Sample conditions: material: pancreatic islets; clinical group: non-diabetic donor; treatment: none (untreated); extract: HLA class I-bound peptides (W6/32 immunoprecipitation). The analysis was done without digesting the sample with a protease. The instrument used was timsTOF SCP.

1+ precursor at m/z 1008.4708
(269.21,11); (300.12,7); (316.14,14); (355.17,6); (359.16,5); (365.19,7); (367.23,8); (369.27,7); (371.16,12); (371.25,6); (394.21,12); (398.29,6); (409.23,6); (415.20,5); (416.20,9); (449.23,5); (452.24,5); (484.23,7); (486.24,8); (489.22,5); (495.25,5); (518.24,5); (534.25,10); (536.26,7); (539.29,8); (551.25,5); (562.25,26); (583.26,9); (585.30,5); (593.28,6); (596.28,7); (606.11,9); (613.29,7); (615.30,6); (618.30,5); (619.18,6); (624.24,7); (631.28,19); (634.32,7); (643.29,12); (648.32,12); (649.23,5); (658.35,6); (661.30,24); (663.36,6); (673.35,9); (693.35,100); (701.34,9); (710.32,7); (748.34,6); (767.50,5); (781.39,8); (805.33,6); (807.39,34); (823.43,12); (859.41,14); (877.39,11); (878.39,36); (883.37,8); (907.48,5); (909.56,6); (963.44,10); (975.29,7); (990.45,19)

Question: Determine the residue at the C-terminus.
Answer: L/I, leucine or isoleucine.

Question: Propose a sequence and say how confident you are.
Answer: MPSPTFSEL
Certainty: 99%

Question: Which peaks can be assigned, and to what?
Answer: b3 316.14; y4 495.25; internal-PTFSE 562.25; y5 596.28; b6-H2O 643.29; b6 661.30; y6 693.35; b7 748.34; y8-H2O 859.41; b8 877.39; prec-H2O 990.45

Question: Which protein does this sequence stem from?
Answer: Paternally-expressed gene 3 protein (PEG3, Q9GZU2), residues 545 to 553.

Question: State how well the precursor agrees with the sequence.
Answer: By calculation the m/z is 1008.4707, which means an error of +0.1 ppm.

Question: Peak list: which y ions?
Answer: y4, y5 and y6.